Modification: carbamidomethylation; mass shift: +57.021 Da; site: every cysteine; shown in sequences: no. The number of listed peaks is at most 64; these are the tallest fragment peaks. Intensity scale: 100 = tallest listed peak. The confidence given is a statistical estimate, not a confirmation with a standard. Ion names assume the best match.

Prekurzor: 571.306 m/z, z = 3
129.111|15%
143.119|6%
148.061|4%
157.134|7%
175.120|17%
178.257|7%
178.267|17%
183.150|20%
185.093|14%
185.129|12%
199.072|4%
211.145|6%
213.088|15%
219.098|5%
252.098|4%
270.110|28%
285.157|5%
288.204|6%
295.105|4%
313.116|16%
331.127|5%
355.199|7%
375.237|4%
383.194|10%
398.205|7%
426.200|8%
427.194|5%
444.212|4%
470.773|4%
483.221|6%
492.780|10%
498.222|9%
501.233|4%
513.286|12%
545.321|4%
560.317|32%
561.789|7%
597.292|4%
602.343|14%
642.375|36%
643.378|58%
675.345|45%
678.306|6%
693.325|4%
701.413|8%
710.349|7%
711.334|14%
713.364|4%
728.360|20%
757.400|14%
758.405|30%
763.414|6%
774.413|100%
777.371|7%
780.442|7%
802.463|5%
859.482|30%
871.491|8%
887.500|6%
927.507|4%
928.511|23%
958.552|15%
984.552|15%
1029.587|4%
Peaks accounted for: 774.413 (y7), 675.345 (y6), 560.317 (y5), 728.360 (b7), 175.120 (y1), 313.116 (b3-H2O), 984.552 (y9), 711.334 (b7-NH3), 492.780 (y9 2+), 426.200 (b4-H2O), 710.349 (b7-H2O), 483.221 (b5-H2O), 887.500 (y8), 288.204 (y2), 331.127 (b3), 285.157 (int. NLG), 597.292 (b6-NH3), 501.233 (b5), 375.237 (y3), 199.072 (b2-H2O), 444.212 (b4)
Shortlist:
#1 ESNLGLNPIVDGQSLR | firm
PTMs: none
Molecular formula: C72H122N22O26
Explained intensity: 39%
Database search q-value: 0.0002
Source protein: Ribosome-recycling factor (frr, Q2K8Y4)
Likely co-fragmented peptide: DPGLDPAWIR [z=2] - 213.088 (b2), 270.110 (b3), 383.194 (b4), 498.222 (b5), 545.321 (y4), 642.375 (y5), 757.400 (y6), 927.507 (y8)

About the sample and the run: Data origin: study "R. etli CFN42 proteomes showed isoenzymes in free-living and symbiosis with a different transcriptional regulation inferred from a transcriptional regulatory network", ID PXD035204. Organism of origin: Rhizobium etli CFN 42. Recorded for this sample: strain: CFN42; material: bacteroids from root nodules; setting: symbiosis with Phaseolus vulgaris; time: 18 days post-inoculation. Peptides were produced with trypsin as the protease. Spectra from LTQ, fragmentation method HCD.